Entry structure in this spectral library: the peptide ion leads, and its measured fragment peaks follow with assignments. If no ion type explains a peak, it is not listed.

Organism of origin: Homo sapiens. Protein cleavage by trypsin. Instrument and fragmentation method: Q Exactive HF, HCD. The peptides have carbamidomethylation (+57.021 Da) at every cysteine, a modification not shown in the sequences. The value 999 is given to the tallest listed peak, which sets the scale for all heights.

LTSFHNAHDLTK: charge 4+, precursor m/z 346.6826
110.07 248 immonium H
116.07 33 y2-NH3²⁺
120.08 999 immonium F
129.10 360 y1-H2O
130.09 174 y1-NH3
147.11 429 y1
161.09 58 internal TS-CO
187.14 30 a2
189.09 33 internal TS
215.14 115 b2
230.15 32 y2-H2O
248.16 115 y2
285.13 44 internal FH
361.25 73 y3
468.24 97 y8²⁺
476.27 42 y4
541.77 31 y9²⁺
585.29 42 y10²⁺
613.33 31 y5
798.41 49 y7
Probability correct: 0.99

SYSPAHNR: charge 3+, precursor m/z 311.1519
70.07 999 immonium P
87.06 135 immonium N
110.07 317 immonium H
112.09 164 immonium R-NH3
136.08 532 immonium Y
175.12 356 y1
213.61 106 y3²⁺
223.11 879 a2
249.13 132 y4²⁺
289.16 104 y2
297.66 675 y5²⁺
341.18 317 y6²⁺
379.17 117 b7²⁺
426.22 334 y3
497.26 464 y4
594.31 177 y5
Probability correct: 0.99

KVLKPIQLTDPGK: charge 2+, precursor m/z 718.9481
101.07 75 immonium Q
129.10 999 y1-H2O
130.09 96 y1-NH3
147.11 233 y1
204.13 106 y2
283.18 55 y3-H2O
301.19 958 y3
339.20 56 internal PIQ
341.26 152 b3
469.35 147 b4
668.36 186 internal PIQLTD
968.54 591 y9
1096.64 110 y10
1136.71 472 b10
1209.74 103 y11
Probability correct: 0.99

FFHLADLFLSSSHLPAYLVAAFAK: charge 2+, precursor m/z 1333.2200
201.12 105 y2-NH3
251.15 114 internal HL
365.22 227 y3
432.20 839 b3
436.26 237 y4
507.30 331 y5
545.29 319 b4
606.36 186 y6
616.33 278 b5
731.35 526 b6
816.45 139 a7
844.44 628 b7
892.46 148 b16²⁺
963.51 111 a8
974.00 290 b17²⁺
991.51 561 b8
1030.54 322 b18²⁺
1050.60 999 y10
1080.07 215 b19²⁺
1104.59 415 b9
1115.59 256 b20²⁺
1151.11 201 b21²⁺
1163.69 254 y11
1186.15 138 y22²⁺
1191.62 173 b10
1260.66 177 b11-H2O
1278.64 118 b11
1300.75 179 y12
1324.23 105 prec-H2O²⁺
1347.68 106 b12-H2O
1348.69 115 b12-H2O iso1
1387.79 195 y13
1474.79 281 y14
1502.75 230 b13
1561.85 512 y15
1615.83 563 b14
1674.93 342 y16
1822.00 324 y17
1935.09 184 y18
2050.09 189 y19
2121.15 207 y20
2159.13 113 b19
Probability correct: 0.99

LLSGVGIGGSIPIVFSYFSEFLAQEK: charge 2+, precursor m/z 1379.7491
301.15 37 internal SGVG
357.22 74 internal LSGV
442.30 54 a5
457.28 34 internal PIVF
470.30 50 b5
475.25 91 y4
499.32 60 a6
509.31 106 b6-H2O
527.32 153 b6
588.33 67 y5
612.41 71 a7
622.39 63 b7-H2O
640.40 89 b7
735.40 104 y6
823.47 183 b10-H2O
841.48 70 b10
854.45 36 y14²⁺
864.44 51 y7
936.56 123 b11-H2O
951.48 125 y8
954.57 43 b11
1098.55 94 y9
1261.62 93 y10
1348.66 181 y11
1495.71 214 y12
1594.78 147 y13
1786.92 41 y15-H2O
1787.88 61 y15-NH3
1804.93 999 y15
1918.00 92 y16
2005.04 53 y17
2062.07 89 y18
2119.09 217 y19
2120.09 339 y19 iso1
2232.17 33 y20
2289.19 70 y21
2290.20 120 y21 iso1
Probability correct: 0.99